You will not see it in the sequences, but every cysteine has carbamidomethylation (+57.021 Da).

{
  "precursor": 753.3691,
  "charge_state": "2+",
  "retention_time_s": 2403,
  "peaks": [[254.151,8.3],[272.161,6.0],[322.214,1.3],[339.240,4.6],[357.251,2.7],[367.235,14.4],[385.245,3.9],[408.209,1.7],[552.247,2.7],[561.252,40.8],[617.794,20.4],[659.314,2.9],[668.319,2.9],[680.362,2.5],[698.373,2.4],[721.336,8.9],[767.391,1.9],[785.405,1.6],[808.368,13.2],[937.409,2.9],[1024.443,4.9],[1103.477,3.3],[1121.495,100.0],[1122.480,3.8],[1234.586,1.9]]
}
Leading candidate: GLTLPSESPSESSSK 99%
PTMs: none; Error: -1.4 ppm; Share of listed intensity explained: 96%; Protein: Serine-repeat antigen protein 6 (SERA6, Q9TY96); Position in protein: 488-502; Protein's organism: Plasmodium falciparum; Observed mass: 1504.724 Da
Ion assignments:
408.209,y4
721.336,y7
808.368,y8
937.409,y9
1024.443,y10
1121.495,y11
561.252,y11++
1234.586,y12
617.794,y12++
668.319,y13++
272.161,b3
385.245,b4
698.373,b7
785.405,b8
1103.477,y11-H2O
552.247,y11-H2O++
659.314,y13-H2O++
254.151,b3-H2O
367.235,b4-H2O
680.362,b7-H2O
767.391,b8-H2O
357.251,a4

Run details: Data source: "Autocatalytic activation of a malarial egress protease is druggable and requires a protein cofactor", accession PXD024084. The origin of the sample is Plasmodium falciparum 3D7. The enzyme used for digestion was trypsin. The instrument in this experiment was Orbitrap Fusion Lumos; ions were fragmented by CID.